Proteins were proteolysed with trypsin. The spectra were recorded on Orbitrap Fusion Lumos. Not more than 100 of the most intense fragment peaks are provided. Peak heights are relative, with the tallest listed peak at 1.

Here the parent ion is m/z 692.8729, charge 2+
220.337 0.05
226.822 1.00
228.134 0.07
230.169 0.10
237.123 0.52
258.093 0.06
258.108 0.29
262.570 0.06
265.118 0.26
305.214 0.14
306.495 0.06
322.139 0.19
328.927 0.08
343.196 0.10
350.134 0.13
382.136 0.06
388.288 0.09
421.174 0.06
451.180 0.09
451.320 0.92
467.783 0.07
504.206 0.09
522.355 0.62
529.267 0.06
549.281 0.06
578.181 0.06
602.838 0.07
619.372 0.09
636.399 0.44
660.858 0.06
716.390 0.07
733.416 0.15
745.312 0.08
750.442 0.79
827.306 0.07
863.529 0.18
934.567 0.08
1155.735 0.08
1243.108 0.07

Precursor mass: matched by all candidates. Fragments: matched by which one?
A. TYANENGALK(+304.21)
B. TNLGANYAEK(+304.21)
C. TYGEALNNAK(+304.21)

The answer is C. b and y ions matched to peaks: 2 for A, 1 for B and 10 for C.

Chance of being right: 99%
Assignments:
internal LN	228.13
a2	237.12
internal GEA	258.11
b2	265.12
whole tag	305.21
b3	322.14
internal YGE	350.13
internal YGEA	421.17
b4	451.18
y1	451.32
y6^2+	467.78
b5-H2O	504.21
y2	522.36
y3-NH3	619.37
y3	636.40
y4-NH3	733.42
y4	750.44
y5	863.53
y6	934.57